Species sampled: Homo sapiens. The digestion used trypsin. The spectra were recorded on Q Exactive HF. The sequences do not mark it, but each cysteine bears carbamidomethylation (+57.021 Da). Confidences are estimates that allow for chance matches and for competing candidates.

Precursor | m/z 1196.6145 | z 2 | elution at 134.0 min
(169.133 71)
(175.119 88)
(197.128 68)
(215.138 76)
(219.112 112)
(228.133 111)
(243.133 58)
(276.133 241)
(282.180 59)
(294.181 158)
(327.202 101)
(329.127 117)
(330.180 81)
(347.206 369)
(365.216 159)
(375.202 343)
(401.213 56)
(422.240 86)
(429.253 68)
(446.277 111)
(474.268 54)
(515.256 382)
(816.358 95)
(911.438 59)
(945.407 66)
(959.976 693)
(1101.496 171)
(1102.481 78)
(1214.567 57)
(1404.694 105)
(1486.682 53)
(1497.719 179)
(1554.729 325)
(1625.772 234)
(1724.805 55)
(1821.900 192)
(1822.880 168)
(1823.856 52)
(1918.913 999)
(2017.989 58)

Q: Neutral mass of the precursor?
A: 2391.214 Da, obtained as 2 × (m/z − 1.00728).

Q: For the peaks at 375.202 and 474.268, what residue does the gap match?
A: The gap equals 99.066 and corresponds to valine (V), which has a residue mass of 99.068.

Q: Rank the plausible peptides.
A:
1) FAGVVPPVAGPWLGVEWDNPER [99%]

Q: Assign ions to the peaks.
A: 1918.913 y17, 959.976 y17++, 515.256 y4, 347.206 a4, 375.202 b4, 1554.729 y13, 276.133 b3, 1625.772 y14, 1821.900 y16, 1497.719 y12, 1101.496 y9, 365.216 int(PPVA), 294.181 int(VPP), 219.112 b2, 228.133 int(AGV), 446.277 a5, 327.202 int(AGVV), 816.358 y6, 175.119 y1, 422.240 int(PPVAG), 169.133 int(VP-CO), 197.128 int(VP), 945.407 y7, 911.438 y16++, 2017.989 y18, 1214.567 y10, 401.213 y3, 1724.805 y15, 474.268 b5

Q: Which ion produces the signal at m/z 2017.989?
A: The peak at m/z 2017.989 belongs to y18, i.e. the last 18 residues (VPPVAGPWLGVEWDNPER), charge 1+.